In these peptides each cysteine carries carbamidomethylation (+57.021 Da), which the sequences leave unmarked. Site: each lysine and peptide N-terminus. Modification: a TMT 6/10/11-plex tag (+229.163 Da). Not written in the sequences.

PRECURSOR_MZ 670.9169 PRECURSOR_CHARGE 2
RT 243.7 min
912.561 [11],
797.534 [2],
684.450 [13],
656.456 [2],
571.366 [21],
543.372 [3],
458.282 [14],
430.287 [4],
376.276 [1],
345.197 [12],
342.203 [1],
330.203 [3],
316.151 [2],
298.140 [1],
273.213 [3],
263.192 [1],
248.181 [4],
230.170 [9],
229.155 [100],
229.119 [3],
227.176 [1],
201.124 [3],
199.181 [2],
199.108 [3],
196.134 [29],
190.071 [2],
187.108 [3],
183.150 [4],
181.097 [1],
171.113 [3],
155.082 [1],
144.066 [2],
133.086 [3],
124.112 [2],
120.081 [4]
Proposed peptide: DILLLDVTPL 50%; or DLLLLDVTPL 50%
Observed mass: 1339.819 Da
Peak annotations for the first candidate: [(171.113, "internal TP-CO"), (181.097, "internal TP-H2O"), (199.108, "internal TP"), (199.181, "internal IL-CO"), (201.124, "internal VT"), (227.176, "internal IL"), (229.119, "internal LD"), (229.155, "y2"), (230.170, "tag ion"), (298.140, "internal DVT-H2O"), (316.151, "internal DVT"), (330.203, "y3"), (342.203, "internal LLD"), (345.197, "b1"), (430.287, "a2"), (458.282, "b2"), (543.372, "a3"), (571.366, "b3"), (656.456, "a4"), (684.450, "b4"), (797.534, "b5"), (912.561, "b6")]

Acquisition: The specimen is from Emiliania huxleyi. The protein sample was treated with trypsin for digestion. MS/MS on Q Exactive HF, fragmentation by HCD.